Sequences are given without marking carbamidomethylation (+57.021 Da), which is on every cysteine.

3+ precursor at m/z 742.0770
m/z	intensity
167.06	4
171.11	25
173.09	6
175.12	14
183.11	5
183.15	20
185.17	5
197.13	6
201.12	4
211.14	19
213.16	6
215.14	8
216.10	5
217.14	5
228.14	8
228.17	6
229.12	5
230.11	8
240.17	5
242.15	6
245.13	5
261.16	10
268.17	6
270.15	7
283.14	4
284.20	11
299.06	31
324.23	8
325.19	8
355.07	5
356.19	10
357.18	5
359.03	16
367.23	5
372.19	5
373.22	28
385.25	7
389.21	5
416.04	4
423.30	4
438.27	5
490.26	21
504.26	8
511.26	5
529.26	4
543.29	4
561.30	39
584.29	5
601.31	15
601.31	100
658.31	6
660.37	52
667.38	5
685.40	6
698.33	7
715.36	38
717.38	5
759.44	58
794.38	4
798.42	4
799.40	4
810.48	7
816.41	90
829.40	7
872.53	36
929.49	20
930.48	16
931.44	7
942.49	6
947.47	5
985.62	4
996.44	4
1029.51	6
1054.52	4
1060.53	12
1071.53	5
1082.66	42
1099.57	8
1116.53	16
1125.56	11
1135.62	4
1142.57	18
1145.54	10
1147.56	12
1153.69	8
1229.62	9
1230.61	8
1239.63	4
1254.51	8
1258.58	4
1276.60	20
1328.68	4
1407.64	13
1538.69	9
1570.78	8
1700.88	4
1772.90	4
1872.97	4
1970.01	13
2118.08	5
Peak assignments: b_3 (228.14), y_3 (261.16), PLI internal (324.23), b_4 (357.18), y_4-NH3 (372.19), y_4 (389.21), PLIV internal (423.30), y_5 (490.26), b_6-H2O (511.26), b_6 (529.26), y_6-H2O (543.29), y_6 (561.30), b_7 (658.31), y_7 (660.37), y_8 (759.44), b_8 (829.40), y_9 (872.53), b_9 (942.49), b_10-NH3 (1054.52), b_10 (1071.53), y_11 (1082.66), b_11 (1142.57), y_12 (1153.69), b_12 (1239.63)
Assignment: GAVETAEK(carb)LEAPLIVVATQGGK, probability 90%
PTMs: carbamylation on K8; Chemical formula: C97H166N26O33; Calculated mass: 2223.2111 Da; Backbone bonds with an ion: 16 of 21; Measured neutral mass: 2223.209 Da

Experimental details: The sample derives from Enterobacter cloacae. The digestion used trypsin. Spectrometer: Q Exactive Plus. Fragment m/z values are singly charged equivalents where a charge could be assigned, and as recorded otherwise.